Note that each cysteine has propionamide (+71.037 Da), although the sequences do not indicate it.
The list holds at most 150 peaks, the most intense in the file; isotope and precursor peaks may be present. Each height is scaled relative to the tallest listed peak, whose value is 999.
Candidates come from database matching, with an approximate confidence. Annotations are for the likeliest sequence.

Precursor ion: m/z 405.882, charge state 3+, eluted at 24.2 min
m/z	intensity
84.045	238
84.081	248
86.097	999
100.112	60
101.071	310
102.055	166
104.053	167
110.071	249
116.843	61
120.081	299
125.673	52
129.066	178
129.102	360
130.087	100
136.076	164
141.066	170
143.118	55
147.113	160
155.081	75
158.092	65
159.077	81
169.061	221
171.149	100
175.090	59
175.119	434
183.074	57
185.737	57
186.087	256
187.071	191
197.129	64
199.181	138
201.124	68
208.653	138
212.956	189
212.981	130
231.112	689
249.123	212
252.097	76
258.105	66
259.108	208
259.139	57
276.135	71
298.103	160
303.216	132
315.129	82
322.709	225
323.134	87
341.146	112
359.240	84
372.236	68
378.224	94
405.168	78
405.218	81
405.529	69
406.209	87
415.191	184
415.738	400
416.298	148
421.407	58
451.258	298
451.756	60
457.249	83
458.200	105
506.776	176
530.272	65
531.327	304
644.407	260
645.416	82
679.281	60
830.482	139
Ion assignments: 175.119: y1, 303.216: y2, 416.298: y3, 208.653: y3 2+, 531.327: y4, 644.407: y5, 322.709: y5 2+, 830.482: y7, 415.738: y7 2+, 451.258: y8 2+, 186.087: b2, 315.129: b3, 378.224: y6-H2O 2+, 506.776: y9-H2O 2+, 169.061: b2-NH3, 298.103: b3-NH3, 158.092: a2, 101.071: internal AG-CO, 129.066: internal AG, 159.077: internal GE-CO, 187.071: internal GE, 84.045: E-H2O immonium, 84.081: K-NH3 immonium, 86.097: L/I immonium, 102.055: E immonium, 451.756: y8 2+ M+1, 645.416: y5 M+1
Ranked matches:
- ANEAGELDLKR (99%)
Molecular formula: C50H86N16O19; Calculated monoisotopic mass: 1214.6255 Da; Explained intensity: 53%; Bond coverage: 8 of 10; Protein match: Bile acid-CoA:amino acid N-acyltransferase (LOC530653, F1MBX4); Species: Bos taurus; Measured neutral mass: 1214.624 Da

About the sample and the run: The biological source of the sample is Bos taurus. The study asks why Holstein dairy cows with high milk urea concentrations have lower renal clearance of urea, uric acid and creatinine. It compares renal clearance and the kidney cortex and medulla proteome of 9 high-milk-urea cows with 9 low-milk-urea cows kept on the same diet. Conditions of this sample: strain: German Holstein; material: kidney cortex and medulla; medium: total mixed ration, 15% crude protein. The proteins were cleaved with trypsin. Data were collected on Q Exactive HF.